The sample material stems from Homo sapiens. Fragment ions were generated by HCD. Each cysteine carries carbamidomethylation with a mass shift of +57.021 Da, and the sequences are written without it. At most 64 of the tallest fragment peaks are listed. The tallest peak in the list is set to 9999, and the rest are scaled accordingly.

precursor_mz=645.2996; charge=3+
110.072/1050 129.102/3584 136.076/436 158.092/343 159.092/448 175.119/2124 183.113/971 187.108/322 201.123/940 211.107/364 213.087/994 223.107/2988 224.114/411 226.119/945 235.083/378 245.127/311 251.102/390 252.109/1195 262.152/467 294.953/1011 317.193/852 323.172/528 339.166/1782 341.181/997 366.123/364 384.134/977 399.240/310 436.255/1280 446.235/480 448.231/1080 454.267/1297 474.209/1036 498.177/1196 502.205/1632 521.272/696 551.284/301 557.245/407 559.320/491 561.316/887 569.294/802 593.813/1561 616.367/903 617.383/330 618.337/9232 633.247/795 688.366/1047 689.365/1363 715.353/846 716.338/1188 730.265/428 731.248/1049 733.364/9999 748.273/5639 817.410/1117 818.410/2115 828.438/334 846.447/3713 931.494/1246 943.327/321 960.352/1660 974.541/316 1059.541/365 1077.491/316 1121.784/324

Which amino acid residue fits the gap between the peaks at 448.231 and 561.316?
The gap comes to 113.085. The residue that fits is leucine or isoleucine (L/I), residue mass 113.084.

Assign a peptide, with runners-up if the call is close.
SYNHMDPDKLN(deam)GLWSR
ID confidence: 99%

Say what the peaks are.
- 110.072: immonium H
- 136.076: immonium Y
- 158.092: y1-17
- 159.092: immonium W
- 175.119: y1
- 213.087: internal DP
- 223.107: a2
- 224.114: internal NH-28
- 245.127: y2-17
- 251.102: b2
- 252.109: internal NH
- 262.152: y2
- 341.181: internal PDK
- 366.123: b6-17(2+)
- 384.134: internal HMD
- 448.231: y3
- 454.267: internal PDKL
- 474.209: a4
- 498.177: internal NHMD
- 502.205: b4
- 561.316: y4
- 569.294: internal PDKLN(deam)
- 593.813: y10(2+)
- 618.337: y5
- 633.247: b5
- 715.353: y6-18
- 716.338: y6-17
- 730.265: b6-18
- 731.248: b6-17
- 733.364: y6
- 748.273: b6
- 828.438: y7-18
- 846.447: y7
- 943.327: b8-17
- 960.352: b8
- 974.541: y8